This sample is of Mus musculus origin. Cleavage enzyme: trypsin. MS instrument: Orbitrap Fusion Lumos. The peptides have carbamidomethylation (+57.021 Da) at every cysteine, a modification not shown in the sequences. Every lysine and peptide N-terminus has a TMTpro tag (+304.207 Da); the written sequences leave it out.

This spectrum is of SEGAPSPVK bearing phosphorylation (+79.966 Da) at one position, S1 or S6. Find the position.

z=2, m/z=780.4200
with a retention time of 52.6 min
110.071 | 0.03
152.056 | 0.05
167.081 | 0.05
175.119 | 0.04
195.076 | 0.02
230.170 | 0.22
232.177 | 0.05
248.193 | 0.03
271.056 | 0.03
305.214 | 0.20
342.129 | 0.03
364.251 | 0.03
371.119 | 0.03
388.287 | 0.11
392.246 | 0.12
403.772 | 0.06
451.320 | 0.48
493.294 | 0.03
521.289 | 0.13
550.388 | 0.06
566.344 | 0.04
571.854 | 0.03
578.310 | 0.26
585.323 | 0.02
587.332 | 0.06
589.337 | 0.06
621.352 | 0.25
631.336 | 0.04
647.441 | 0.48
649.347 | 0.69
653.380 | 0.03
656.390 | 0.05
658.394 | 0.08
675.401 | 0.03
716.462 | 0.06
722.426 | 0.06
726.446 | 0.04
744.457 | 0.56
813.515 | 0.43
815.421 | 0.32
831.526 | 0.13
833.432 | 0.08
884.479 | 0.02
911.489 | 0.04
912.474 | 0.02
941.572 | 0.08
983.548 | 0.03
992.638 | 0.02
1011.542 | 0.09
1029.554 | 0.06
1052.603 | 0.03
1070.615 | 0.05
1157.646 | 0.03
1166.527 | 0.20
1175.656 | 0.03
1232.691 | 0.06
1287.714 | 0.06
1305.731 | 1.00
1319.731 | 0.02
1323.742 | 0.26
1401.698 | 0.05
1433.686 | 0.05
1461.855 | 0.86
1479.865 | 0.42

The ions b2 at 521.289, b3 at 578.310 and b4 at 649.347 fit S6 and not S1. The modification resides on S6; written in full, SEGAPS(+79.97)PVK.

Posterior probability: 99%
Peak annotations: tag ion 305.21, a1 364.25, b1 392.25, y1 451.32, a2 493.29, b2 521.29, y2 550.39, b3 578.31, a4 621.35, b4-H2O 631.34, y3 647.44, b4 649.35, y4-H3PO4 716.46, y5-H3PO4 813.52, b6-H3PO4 815.42, y5 911.49, b7-H3PO4 912.47, y7-H3PO4 941.57, b8-H3PO4 1011.54, y8-H3PO4 1070.62